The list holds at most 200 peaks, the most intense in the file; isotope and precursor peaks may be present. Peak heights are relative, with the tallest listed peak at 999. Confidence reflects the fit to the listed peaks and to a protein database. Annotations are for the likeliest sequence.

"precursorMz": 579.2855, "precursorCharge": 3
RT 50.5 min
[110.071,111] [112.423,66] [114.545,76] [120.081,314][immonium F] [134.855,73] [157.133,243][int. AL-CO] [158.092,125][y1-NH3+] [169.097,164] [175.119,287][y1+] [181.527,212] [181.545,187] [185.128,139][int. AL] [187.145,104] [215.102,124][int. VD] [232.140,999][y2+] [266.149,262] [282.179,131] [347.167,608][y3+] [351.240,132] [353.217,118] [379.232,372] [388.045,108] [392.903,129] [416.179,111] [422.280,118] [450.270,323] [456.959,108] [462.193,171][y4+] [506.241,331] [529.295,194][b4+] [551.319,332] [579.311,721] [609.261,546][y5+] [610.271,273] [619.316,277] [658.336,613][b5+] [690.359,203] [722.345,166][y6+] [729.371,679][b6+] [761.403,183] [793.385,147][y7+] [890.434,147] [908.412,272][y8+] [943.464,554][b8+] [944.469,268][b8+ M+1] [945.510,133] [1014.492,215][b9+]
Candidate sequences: {"RMLQEAVDALFDN[Deamidated]GR": 0.99}
Molecular formula: C73H118N22O25S | Mass error: -0.7 ppm | Intensity explained: 55% | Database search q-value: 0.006 | Precursor neutral mass: 1734.835 Da | Residues whose order the peaks leave open: R1-Q4

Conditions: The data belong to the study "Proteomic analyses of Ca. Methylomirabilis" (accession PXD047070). This sample is of Methylomirabilis (SeqCode) origin. Sample details: treatment: methane-dependent complete denitrification; method: LC-MS/MS data-dependent acquisition. The peptides come from proteins digested with trypsin. Precursors were fragmented using HCD.